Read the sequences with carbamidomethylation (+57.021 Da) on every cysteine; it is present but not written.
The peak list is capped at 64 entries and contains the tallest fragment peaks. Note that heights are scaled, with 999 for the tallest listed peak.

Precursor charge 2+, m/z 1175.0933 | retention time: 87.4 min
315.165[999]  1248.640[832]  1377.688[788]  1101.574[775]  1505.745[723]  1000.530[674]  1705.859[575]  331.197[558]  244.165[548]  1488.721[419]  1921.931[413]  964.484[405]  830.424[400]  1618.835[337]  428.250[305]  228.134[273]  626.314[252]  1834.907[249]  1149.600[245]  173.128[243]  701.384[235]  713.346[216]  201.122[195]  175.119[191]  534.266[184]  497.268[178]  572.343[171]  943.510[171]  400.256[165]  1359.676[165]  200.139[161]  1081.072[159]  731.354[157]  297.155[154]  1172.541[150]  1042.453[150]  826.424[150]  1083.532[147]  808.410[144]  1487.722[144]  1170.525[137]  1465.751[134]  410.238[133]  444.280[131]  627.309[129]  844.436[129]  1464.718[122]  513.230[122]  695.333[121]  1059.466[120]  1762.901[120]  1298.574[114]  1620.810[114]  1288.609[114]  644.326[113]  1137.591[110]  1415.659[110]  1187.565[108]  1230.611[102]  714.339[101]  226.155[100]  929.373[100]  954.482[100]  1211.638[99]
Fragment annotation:
244.165,y2
331.197,y3
444.280,y4
572.343,y5
701.384,y6
830.424,y7
943.510,y8
1000.530,y9
1101.574,y10
1248.640,y11
1377.688,y12
1505.745,y13
1618.835,y14
1705.859,y15
1834.907,y16
1921.931,y17
201.122,b2
315.165,b3
428.250,b4
644.326,b6
731.354,b7
844.436,b8
226.155,y2-H2O
1359.676,y12-H2O
1487.722,y13-H2O
1488.721,y13-NH3
297.155,b3-H2O
410.238,b4-H2O
497.268,b5-H2O
626.314,b6-H2O
713.346,b7-H2O
826.424,b8-H2O
954.482,b9-H2O
1083.532,b10-H2O
1230.611,b11-H2O
173.128,a2
400.256,a4
200.139,internal IN-CO
228.134,internal IN
Best candidate: SINLSESLQEFTGLEEQLSPK
Est. probability: 0.99
Modified residues: none
Monoisotopic mass: 2348.1747 Da
Mass error: -1.1 ppm
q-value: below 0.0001
Source protein: PPM-type phosphatase domain-containing protein (A0A7M7G8C3)
Species: Nasonia vitripennis

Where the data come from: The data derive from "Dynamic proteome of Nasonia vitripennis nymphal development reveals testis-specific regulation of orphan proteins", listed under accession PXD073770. The biological source of the sample is Nasonia vitripennis. Protein cleavage by trypsin. What were the spectra measured on? Q Exactive HF.